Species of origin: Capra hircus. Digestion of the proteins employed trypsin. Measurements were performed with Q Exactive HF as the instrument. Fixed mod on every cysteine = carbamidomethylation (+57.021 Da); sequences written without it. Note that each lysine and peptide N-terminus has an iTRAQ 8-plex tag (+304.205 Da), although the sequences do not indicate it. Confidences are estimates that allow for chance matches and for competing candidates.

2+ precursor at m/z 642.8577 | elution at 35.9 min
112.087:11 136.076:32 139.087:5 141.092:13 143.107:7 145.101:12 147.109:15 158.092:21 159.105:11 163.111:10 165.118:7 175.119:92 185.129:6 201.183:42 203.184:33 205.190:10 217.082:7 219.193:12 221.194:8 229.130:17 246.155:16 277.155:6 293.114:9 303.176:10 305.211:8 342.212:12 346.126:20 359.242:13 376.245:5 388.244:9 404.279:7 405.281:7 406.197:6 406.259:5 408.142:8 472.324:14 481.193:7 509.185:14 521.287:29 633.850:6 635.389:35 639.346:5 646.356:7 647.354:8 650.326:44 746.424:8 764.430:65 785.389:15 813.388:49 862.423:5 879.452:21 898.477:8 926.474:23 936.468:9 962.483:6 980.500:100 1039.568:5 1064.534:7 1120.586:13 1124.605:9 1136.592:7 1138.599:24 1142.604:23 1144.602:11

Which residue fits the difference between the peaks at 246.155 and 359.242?
For a gap of 113.087, the match is leucine or isoleucine (L/I), with residue mass 113.084.

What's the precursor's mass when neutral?
M = (m/z − 1.00728) × 2 = 1283.701 Da.

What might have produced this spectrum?
1) TDEYLLAR [0.99]

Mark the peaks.
imm R-NH3 at 112.087 | imm Y at 136.076 | y1-NH3 at 158.092 | y1 at 175.119 | internal LA at 185.129 | y2-NH3 at 229.130 | y2 at 246.155 | internal YL at 277.155 | internal EY at 293.114 | cleaved tag at 305.211 | y3-NH3 at 342.212 | y3 at 359.242 | internal EYL at 406.197 | b1 at 406.259 | internal DEY at 408.142 | y4 at 472.324 | b2 at 521.287 | p-H2O++ at 633.850 | y5 at 635.389 | b3 at 650.326 | y6-H2O at 746.424 | y6 at 764.430 | b4 at 813.388 | y7-NH3 at 862.423 | y7 at 879.452 | a5 at 898.477 | b5 at 926.474 | b6 at 1039.568

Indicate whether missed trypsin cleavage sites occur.
Missed cleavages: none.